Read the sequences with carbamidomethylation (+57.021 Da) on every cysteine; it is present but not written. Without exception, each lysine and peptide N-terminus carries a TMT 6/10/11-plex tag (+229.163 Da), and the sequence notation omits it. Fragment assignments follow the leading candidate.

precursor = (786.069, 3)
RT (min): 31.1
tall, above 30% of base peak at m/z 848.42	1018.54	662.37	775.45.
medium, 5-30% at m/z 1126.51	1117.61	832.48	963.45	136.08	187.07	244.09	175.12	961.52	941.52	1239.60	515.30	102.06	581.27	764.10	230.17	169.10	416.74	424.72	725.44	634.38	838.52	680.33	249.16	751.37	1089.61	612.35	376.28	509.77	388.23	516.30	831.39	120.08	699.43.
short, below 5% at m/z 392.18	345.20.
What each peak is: 175.12 is y(1), 581.27 is y(4), 680.33 is y(5), 751.37 is y(6), 848.42 is y(7), 424.72 is y(7) 2+, 963.45 is y(8), 1126.51 is y(9), 1239.60 is y(10), 345.20 is b(1), 515.30 is b(3), 662.37 is b(4), 775.45 is b(5), 832.48 is b(6), 961.52 is b(7), 1018.54 is b(8), 1117.61 is b(9), 831.39 is y(7)-NH3, 634.38 is a(4), 1089.61 is a(9), 169.10 is int(PA), 187.07 is int(GE), 244.09 is int(GEG), 392.18 is int(LYD), 102.06 is Imm-E, 120.08 is Imm-F, 136.08 is Imm-Y, 230.17 is tag ion
Top candidate: DLGFLGEGVLYDPAVNYER
Confidence in the match: 99%
Formula: C105[13C]4H163N24[15N]O33
Calculated monoisotopic mass: 2355.1950 Da
Cleavages seen: 15 of 18
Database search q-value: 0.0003
Precursor neutral mass: 2355.185 Da
Residues the ladder does not order: L2-G3, N16-E18

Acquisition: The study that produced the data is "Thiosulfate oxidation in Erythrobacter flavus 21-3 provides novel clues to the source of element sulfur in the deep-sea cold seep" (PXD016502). The sample was taken from Qipengyuania flava. Recorded for this sample: strain: 21-3; genome: CP032228; material: cells; genotype: wild type; medium: 2216E marine broth in artificial seawater. Cleavage enzyme: trypsin. Acquired on Q Exactive Plus with HCD.